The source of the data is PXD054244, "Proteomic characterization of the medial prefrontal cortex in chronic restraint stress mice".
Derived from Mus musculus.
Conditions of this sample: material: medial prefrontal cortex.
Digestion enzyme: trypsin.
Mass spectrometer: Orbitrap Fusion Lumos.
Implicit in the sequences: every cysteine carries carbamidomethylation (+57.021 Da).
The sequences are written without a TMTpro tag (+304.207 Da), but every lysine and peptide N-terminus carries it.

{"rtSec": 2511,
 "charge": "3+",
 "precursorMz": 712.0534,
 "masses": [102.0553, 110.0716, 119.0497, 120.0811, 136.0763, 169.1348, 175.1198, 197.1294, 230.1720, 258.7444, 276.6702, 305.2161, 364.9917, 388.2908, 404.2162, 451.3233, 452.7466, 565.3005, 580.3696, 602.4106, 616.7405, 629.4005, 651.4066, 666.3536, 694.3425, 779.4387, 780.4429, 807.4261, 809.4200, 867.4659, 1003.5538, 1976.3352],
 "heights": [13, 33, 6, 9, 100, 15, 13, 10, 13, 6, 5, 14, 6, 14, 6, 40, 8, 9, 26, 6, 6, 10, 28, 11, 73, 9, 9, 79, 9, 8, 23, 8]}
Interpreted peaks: y1+ +K 451.32 | y2+ +E 580.37 | y3+ +A 651.41 | y4+ +E 780.44 | y5+ +S 867.47 | b2+ +ME 565.30 | b3+ +E 694.34 | b4+ +L 807.43 | b6+ +PV 1003.55 | a3+ 666.35 | a4+ 779.44 | PV-CO internal 169.13 | PV internal 197.13 | immonium E 102.06 | immonium Y 136.08 | cleaved tag 305.22
Peptide candidates:
- MEELPVYTSEAEK [90%]
Modifications: only the fixed ones; Chemical formula: C82[13C]14H154N16[15N]4O31S; Theoretical neutral mass: 2133.1161 Da; Intensity explained: 75%; Bond coverage: 9 of 12; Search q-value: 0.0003; Taxon: Mus musculus; Observed mass: 2133.138 Da; Order not shown by the fragments: M1-E2, P5-V6, Y7-T8